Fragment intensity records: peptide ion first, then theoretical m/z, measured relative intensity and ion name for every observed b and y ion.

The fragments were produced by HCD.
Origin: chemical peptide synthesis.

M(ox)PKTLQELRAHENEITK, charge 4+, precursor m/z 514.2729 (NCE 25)
636.350 : 1.000 y16+++
670.352 : 0.822 y11++
147.113 : 0.783 y1+
604.330 : 0.782 y5+
561.300 : 0.737 y14+++
565.282 : 0.705 b14+++
603.999 : 0.524 y15+++
484.254 : 0.498 b12+++
661.356 : 0.482 b11++
404.223 : 0.447 y10+++
715.381 : 0.447 b6+
605.831 : 0.418 y10++
734.381 : 0.370 y12++
522.268 : 0.345 b13+++
367.190 : 0.316 y6++
248.160 : 0.283 y2+
602.977 : 0.276 b15+++
441.240 : 0.245 b11+++
490.287 : 0.227 y4+
587.322 : 0.222 b5+
489.923 : 0.180 y12+++
358.194 : 0.176 b6++
733.373 : 0.151 y6+
361.245 : 0.149 y3+
725.877 : 0.145 b12++
245.095 : 0.129 b2+
471.238 : 0.127 y8++
841.447 : 0.124 y14++
847.420 : 0.123 b14++
592.826 : 0.120 b10++
844.423 : 0.114 b7+
474.238 : 0.081 b4+

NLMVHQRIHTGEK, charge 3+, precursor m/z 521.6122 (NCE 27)
668.351 : 1.000 y11++
602.831 : 0.328 y10++
553.297 : 0.168 y9++
228.134 : 0.132 b2+
147.113 : 0.081 y1+
724.893 : 0.062 y12++
359.175 : 0.059 b3+
708.862 : 0.048 b12++
484.767 : 0.037 y8++
434.225 : 0.033 y4+
595.302 : 0.031 b5+
286.145 : 0.012 y5++
440.235 : 0.010 b7++
565.306 : 0.008 b9++
333.177 : 0.006 y3+

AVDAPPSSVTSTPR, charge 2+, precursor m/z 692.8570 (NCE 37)
514.772 : 1.000 y10++
1028.537 : 0.868 y10+
931.484 : 0.806 y9+
286.140 : 0.800 b3+
171.113 : 0.356 b2+
466.246 : 0.297 y9++
834.432 : 0.249 y8+
561.299 : 0.193 y5+
747.400 : 0.160 y7+
1214.601 : 0.113 y12+
272.172 : 0.094 y2+
1099.574 : 0.093 y11+
660.367 : 0.090 y6+
357.177 : 0.063 b4+
460.251 : 0.062 y4+
175.119 : 0.033 y1+
373.219 : 0.033 y3+
454.230 : 0.032 b5+
551.282 : 0.018 b6+
638.314 : 0.009 b7+
725.346 : 0.003 b8+

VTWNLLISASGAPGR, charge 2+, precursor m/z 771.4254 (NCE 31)
702.353 : 1.000 y8+
815.437 : 0.890 y9+
928.521 : 0.764 y10+
615.321 : 0.303 y7+
329.193 : 0.289 y3+
1041.605 : 0.232 y11+
1155.648 : 0.227 y12+
544.284 : 0.224 y6+
614.330 : 0.121 b5+
501.246 : 0.081 b4+
1341.727 : 0.070 y13+
727.414 : 0.068 b6+
201.123 : 0.059 b2+
175.119 : 0.053 y1+
400.230 : 0.050 y4+
840.498 : 0.014 b7+
387.203 : 0.011 b3+
927.530 : 0.008 b8+
1442.775 : 0.008 y14+

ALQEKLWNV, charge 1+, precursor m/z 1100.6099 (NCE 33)
683.409 : 1.000 b6+
442.230 : 0.424 b4+
313.187 : 0.406 b3+
869.488 : 0.211 b7+
570.325 : 0.192 b5+
185.128 : 0.167 b2+
659.388 : 0.128 y5+
788.430 : 0.066 y6+

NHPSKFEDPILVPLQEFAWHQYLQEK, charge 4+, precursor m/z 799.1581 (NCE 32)
908.954 : 1.000 y14++
252.109 : 0.976 b2+
583.285 : 0.352 b10++
639.828 : 0.250 b11++
478.217 : 0.245 b8++
606.305 : 0.191 y14+++
958.489 : 0.190 y15++
955.427 : 0.171 b8+
945.479 : 0.167 y7+
808.420 : 0.137 y6+
689.362 : 0.135 b12++
803.886 : 0.135 y12++
1015.031 : 0.131 y16++
526.743 : 0.121 b9++
680.361 : 0.118 y5+
1131.558 : 0.115 y8+
517.298 : 0.111 y4+
276.155 : 0.100 y2+
147.113 : 0.096 y1+
860.428 : 0.093 y13++
404.214 : 0.088 y3+
981.508 : 0.082 y24+++
420.704 : 0.079 b7++
1202.595 : 0.078 y9+
1349.664 : 0.077 y10+
840.400 : 0.076 b7+
675.336 : 0.076 y10++
1816.902 : 0.066 y14+
1377.716 : 0.064 b12+
473.243 : 0.053 y7++
1478.706 : 0.052 y11+
566.283 : 0.042 y8++
1120.099 : 0.039 y18++
1606.765 : 0.038 y12+
1165.564 : 0.037 b10+
1278.648 : 0.033 b11+
564.289 : 0.027 b5+
711.357 : 0.027 b6+
639.328 : 0.026 y15+++
436.194 : 0.026 b4+
922.981 : 0.025 b16++
349.162 : 0.025 b3+
739.857 : 0.024 y11++
601.801 : 0.020 y9++
389.193 : 0.013 b10+++

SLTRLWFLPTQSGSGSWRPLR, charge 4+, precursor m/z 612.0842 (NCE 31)
714.871 : 1.000 y13++
476.916 : 0.300 y13+++
904.504 : 0.294 b7+
666.344 : 0.250 y12++
1017.588 : 0.219 b8+
551.791 : 0.205 y10++
615.821 : 0.187 y11++
757.436 : 0.084 b6+
508.275 : 0.073 y9++
452.756 : 0.063 b7++
749.071 : 0.050 y19+++
771.413 : 0.048 y14++
509.298 : 0.039 b8++
201.123 : 0.034 b2+
175.119 : 0.030 y1+
385.256 : 0.026 y3+
571.356 : 0.025 b5+
844.947 : 0.018 y15++
514.611 : 0.015 y14+++
379.221 : 0.014 b6++
479.764 : 0.011 y8++
458.272 : 0.010 b4+
444.565 : 0.009 y12+++

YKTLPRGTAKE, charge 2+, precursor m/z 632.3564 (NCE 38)
972.547 : 1.000 y9+
758.416 : 0.498 y7+
292.166 : 0.340 b2+
871.500 : 0.250 y8+
393.213 : 0.150 b3+
550.825 : 0.115 y10++
276.155 : 0.107 y2+
988.557 : 0.055 b9+
148.060 : 0.050 y1+
1100.642 : 0.043 y10+
661.363 : 0.026 y6+
505.262 : 0.025 y5+
506.297 : 0.021 b4+
347.193 : 0.020 y3+
558.830 : 0.019 b10++
448.240 : 0.018 y4+
917.520 : 0.017 b8+
1116.652 : 0.017 b10+
486.777 : 0.017 y9++
379.711 : 0.012 y7++
816.473 : 0.005 b7+
436.253 : 0.005 y8++
494.782 : 0.004 b9++

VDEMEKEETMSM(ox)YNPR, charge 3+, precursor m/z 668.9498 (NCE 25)
783.345 : 1.000 y6+
895.873 : 0.969 y14++
953.387 : 0.853 y15++
549.278 : 0.629 y4+
215.103 : 0.454 b2+
831.352 : 0.454 y13++
392.176 : 0.436 y6++
1091.456 : 0.336 b9+
272.172 : 0.314 y2+
765.832 : 0.313 y12++
696.313 : 0.303 y5+
344.145 : 0.230 b3+
914.386 : 0.213 y7+
386.215 : 0.203 y3+
457.697 : 0.195 y7++
701.310 : 0.171 y11++
990.408 : 0.160 b8+
1222.497 : 0.129 b10+
546.232 : 0.128 b9++
348.660 : 0.100 y5++
508.220 : 0.053 y8++
1015.434 : 0.049 y8+
655.268 : 0.049 b11++
604.228 : 0.048 b5+
861.366 : 0.047 b7+
175.119 : 0.034 y1+